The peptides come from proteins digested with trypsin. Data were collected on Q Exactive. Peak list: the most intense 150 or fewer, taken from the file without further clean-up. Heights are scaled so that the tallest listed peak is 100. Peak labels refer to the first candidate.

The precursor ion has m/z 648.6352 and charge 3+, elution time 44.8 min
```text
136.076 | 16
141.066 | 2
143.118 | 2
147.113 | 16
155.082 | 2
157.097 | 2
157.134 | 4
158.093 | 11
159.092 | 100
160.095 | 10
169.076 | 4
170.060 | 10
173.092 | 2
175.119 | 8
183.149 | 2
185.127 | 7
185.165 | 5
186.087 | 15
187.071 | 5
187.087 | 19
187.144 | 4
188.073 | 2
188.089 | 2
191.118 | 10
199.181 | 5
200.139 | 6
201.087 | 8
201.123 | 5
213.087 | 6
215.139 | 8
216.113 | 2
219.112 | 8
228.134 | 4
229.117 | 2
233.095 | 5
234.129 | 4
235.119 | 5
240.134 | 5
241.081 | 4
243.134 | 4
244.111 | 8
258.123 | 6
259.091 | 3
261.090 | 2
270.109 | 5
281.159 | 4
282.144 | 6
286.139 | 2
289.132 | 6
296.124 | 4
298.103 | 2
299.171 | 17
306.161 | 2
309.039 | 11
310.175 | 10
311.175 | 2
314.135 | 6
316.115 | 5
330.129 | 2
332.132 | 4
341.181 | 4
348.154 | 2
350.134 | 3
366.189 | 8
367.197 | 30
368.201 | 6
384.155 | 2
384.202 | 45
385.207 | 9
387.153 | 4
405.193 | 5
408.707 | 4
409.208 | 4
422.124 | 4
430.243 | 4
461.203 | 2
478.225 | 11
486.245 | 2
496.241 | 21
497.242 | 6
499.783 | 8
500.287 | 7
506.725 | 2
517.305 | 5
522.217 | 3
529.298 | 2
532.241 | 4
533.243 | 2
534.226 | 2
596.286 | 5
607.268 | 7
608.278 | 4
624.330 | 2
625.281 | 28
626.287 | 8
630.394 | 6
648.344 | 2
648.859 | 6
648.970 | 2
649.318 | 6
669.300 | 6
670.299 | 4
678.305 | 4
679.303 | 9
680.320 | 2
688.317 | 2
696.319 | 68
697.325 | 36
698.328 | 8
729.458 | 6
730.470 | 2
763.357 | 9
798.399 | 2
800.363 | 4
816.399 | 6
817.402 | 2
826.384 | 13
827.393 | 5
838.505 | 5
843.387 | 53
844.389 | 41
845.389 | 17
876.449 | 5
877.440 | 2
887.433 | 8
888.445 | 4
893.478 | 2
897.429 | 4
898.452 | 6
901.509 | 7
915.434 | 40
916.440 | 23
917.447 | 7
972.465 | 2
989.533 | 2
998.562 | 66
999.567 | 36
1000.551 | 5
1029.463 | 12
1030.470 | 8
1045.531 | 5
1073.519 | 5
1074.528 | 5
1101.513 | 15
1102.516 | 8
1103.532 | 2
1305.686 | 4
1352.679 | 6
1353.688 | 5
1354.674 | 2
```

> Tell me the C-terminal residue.
Lysine, symbol K.

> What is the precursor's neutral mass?
The m/z less the proton mass (1.00728), all multiplied by 3, is 1942.884 Da.

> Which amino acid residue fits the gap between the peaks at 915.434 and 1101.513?
A gap of 186.079 fits tryptophan (W), residue mass 186.079.

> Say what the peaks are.
147.11 is y1; 310.18 is y2; 367.20 is y3; 496.24 is y4; 625.28 is y5; 696.32 is y6; 843.39 is y7; 1029.46 is y8; 384.20 is b3; 596.29 is b5; 915.43 is b8; 1101.51 is b9; 478.23 is y4-18; 607.27 is y5-18; 678.31 is y6-18; 506.73 is y8-17^2; 366.19 is b3-18; 826.38 is b7-18; 897.43 is b8-18; 887.43 is a8; 1073.52 is a9; 173.09 is internal AE-28; 187.07 is internal EG; 191.12 is internal FA-28; 201.09 is internal AE; 213.09 is internal PD; 219.11 is internal FA; 235.12 is internal HP; 241.08 is internal EE-18; 258.12 is internal AW; 259.09 is internal EE; 296.12 is internal PDT-18; 298.10 is internal EEG-18; 314.14 is internal PDT; 316.12 is internal EEG; 330.13 is internal AEE; 348.15 is internal FAE; 350.13 is internal EGY; 387.15 is internal AEEG; 405.19 is internal FAW; 461.20 is internal PDTF; 532.24 is internal PDTFA; 136.08 is immonium Y; 159.09 is immonium W; 160.10 is immonium W M+1; 368.20 is y3 M+1; 385.21 is b3 M+1; 497.24 is y4 M+1; 533.24 is internal PDTFA M+1; 626.29 is y5 M+1; 697.33 is y6 M+1; 698.33 is y6 M+2; 827.39 is b7-18 M+1; 844.39 is y7 M+1; 845.39 is y7 M+2; 916.44 is b8 M+1; 917.45 is b8 M+2; 1030.47 is y8 M+1; 1074.53 is a9 M+1; 1102.52 is b9 M+1

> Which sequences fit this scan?
1. FVHPDTFAWFAEEGYK [99%]
Another precursor seems to contribute: NALPGDVLAAISR/2 at m/z 648.87, with 175.12 is y1; 186.09 is b2; 299.17 is b3; 517.31 is y5; 630.39 is y6; 729.46 is y7; 901.51 is y9; 998.56 is y10